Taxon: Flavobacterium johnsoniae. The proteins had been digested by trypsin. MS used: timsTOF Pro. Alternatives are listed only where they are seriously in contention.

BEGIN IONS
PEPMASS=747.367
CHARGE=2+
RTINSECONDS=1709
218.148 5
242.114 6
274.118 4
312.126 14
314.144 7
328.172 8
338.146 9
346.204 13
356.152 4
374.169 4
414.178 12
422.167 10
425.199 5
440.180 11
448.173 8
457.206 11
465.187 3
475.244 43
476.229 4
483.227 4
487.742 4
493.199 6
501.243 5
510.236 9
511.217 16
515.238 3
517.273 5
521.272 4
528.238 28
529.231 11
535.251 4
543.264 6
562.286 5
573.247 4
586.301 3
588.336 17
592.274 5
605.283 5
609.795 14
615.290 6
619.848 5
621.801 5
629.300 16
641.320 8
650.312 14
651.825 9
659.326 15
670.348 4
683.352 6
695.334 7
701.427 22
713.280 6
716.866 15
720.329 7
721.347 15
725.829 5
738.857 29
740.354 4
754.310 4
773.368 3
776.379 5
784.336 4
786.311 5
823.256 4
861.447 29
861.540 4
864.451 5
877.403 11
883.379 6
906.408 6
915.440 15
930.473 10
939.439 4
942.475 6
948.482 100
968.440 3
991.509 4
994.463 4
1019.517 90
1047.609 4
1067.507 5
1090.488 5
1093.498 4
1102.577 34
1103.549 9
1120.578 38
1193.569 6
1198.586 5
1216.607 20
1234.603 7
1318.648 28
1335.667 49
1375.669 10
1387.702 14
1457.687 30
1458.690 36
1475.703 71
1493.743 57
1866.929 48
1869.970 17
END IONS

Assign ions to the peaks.
- 218.148: y2 +AK
- 346.204: y3 +Q
- 475.244: y4 +E
- 588.336: y5 +L
- 701.427: y6 +L
- 861.447: y7 +C[+57.0215]
- 948.482: y8 +S
- 1019.517: y9 +A
- 1120.578: y10 +T
- 1234.603: y11 +N
- 1335.667: y12 +T
- 374.169: b4
- 906.408: b9
- 930.473: y8-H2O
- 1102.577: y10-H2O
- 1103.549: y10-NH3
- 1216.607: y11-H2O
- 1318.648: y12-NH3
- 659.326: y12-H2O²⁺
- 242.114: b3-H2O
- 356.152: b4-H2O
- 457.206: b5-H2O
- 528.238: b6-H2O
- 529.231: b6-NH3
- 738.857: parent-NH3²⁺

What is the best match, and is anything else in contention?
GTTNTASC[+57.0215]LLEQAK, secure